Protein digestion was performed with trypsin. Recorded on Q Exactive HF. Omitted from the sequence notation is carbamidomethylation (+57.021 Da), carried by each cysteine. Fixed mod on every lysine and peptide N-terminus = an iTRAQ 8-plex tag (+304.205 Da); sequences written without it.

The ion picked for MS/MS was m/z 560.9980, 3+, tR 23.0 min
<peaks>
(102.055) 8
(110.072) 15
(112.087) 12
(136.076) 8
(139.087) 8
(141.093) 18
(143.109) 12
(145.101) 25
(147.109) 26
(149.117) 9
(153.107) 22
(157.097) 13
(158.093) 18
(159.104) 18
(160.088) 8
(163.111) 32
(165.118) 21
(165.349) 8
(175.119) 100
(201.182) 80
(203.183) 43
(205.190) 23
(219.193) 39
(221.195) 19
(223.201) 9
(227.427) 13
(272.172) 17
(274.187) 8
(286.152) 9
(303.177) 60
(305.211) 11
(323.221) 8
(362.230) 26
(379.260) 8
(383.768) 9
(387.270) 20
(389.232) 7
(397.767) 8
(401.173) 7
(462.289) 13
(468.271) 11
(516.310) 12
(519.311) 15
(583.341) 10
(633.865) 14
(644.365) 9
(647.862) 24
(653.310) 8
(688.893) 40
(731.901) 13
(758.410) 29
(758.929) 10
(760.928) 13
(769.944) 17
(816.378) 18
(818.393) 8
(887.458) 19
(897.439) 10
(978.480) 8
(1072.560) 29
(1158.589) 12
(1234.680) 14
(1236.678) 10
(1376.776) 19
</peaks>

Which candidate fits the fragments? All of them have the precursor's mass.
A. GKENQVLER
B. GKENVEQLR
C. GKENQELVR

C. b and y ions that find a matching peak: 10 for A, 8 for B and 13 for C.

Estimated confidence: 0.99
Explained peaks:
175.119 → y1
274.187 → y2
387.270 → y3
516.310 → y4
644.365 → y5
758.410 → y6
887.458 → y7
362.230 → b1
397.767 → b2++
462.289 → b3++
519.311 → b4++
583.341 → b5++
647.862 → b6++
158.093 → y1-NH3
102.055 → E immonium
112.087 → R-NH3 immonium
305.211 → intact tag